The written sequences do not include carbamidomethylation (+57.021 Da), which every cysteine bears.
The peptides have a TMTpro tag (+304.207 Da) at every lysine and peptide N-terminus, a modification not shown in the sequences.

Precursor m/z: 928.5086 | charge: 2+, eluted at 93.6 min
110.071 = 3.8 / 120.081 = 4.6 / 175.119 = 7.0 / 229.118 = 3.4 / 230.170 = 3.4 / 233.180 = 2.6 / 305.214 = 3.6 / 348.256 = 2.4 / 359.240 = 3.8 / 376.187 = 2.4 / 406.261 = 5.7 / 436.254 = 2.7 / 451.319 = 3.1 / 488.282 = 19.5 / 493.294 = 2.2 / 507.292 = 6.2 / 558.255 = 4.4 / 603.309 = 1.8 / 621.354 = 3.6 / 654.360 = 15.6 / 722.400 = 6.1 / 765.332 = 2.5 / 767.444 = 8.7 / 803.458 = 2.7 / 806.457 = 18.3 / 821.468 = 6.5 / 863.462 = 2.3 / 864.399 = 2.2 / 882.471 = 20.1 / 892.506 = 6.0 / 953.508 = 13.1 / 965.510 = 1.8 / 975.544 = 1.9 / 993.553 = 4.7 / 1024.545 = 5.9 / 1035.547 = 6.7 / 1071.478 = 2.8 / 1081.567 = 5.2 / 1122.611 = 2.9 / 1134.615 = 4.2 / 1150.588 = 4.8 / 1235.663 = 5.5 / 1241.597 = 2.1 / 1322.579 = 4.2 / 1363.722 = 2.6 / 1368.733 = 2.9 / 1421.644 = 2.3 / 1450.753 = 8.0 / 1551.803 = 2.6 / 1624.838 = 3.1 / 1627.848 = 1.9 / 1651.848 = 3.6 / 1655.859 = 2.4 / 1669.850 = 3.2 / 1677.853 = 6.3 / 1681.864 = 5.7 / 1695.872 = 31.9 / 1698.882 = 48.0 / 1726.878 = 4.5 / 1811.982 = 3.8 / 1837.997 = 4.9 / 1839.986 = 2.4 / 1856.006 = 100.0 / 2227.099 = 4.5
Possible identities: {"TSQTVATFLDELAR": "99%"}
Modified residues: only the fixed ones
Formula: C75[13C]7H135N19[15N]2O27
Calculated monoisotopic mass: 1855.0012 Da
Intensity explained: 45%
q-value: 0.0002
Order taken from the database: F8-L9, L12-A13
Annotated peaks:
y1 175.119
y3 359.240
y4 488.282
y5 603.309
y7 863.462
y9 1035.547
y10 1134.615
y11 1235.663
y12 1363.722
y13 1450.753
b1 406.261
b2 493.294
b3 621.354
b4 722.400
b5 821.468
b6 892.506
b7 993.553
b10 1368.733
b5-H2O 803.458
b7-H2O 975.544
b8-H2O 1122.611
precursor 1856.006
FLD internal 376.187
immonium F 120.081
intact tag 305.214

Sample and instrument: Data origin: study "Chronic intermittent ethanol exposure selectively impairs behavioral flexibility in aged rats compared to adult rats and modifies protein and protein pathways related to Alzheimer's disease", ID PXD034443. Species: Rattus norvegicus. The sample: material: hippocampus; time: aged (70 weeks old at start); tmt mix: ethanol gavage and water gavage rats; fraction: 17. The proteins had been digested by trypsin. For these measurements the instrument was Q Exactive HF.